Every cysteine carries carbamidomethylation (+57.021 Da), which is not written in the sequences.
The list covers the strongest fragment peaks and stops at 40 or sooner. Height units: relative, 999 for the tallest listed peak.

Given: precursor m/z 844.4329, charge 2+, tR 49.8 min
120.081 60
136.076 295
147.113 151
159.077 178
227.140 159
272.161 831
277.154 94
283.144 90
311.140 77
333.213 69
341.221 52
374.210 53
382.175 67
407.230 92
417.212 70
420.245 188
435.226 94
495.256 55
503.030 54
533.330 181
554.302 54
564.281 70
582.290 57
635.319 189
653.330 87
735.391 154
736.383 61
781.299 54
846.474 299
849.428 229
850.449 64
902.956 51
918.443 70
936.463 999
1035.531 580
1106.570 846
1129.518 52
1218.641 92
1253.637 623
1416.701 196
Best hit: SALYFAVSNSDLSSVK
Match probability: 0.99
Alternatives: none found
Modifications: none | Chemical formula: C75H118N18O26 | Mass error: +2.8 ppm | Share of listed intensity explained: 85% | Protein match: Ankyrin repeat and SOCS box protein 14 (ASB14, A6NK59) | Position in protein: 358-373 | Organism: Homo sapiens | Order not shown by the fragments: S1-A2, S10-D11, S14-V15
What each peak is:
120.081 60 F immonium
136.076 295 Y immonium
147.113 151 y1
159.077 178 b2
227.140 159 n/a
272.161 831 b3
277.154 94 int LY
283.144 90 int YF-CO
311.140 77 int YF
333.213 69 y3
341.221 52 n/a
374.210 53 n/a
382.175 67 int YFA
407.230 92 a4
417.212 70 b4-H2O
420.245 188 y4
435.226 94 b4
495.256 55 n/a
503.030 54 n/a
533.330 181 y5
554.302 54 n/a
564.281 70 b5-H2O
582.290 57 b5
635.319 189 b6-H2O
653.330 87 b6
735.391 154 y7
736.383 61 n/a
781.299 54 n/a
846.474 299 n/a
849.428 229 y8
850.449 64 n/a
902.956 51 n/a
918.443 70 n/a
936.463 999 y9
1035.531 580 y10
1106.570 846 y11
1129.518 52 n/a
1218.641 92 n/a
1253.637 623 y12
1416.701 196 y13

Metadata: The sample was prepared from Homo sapiens. Proteins were proteolysed with trypsin. Fragmented by HCD.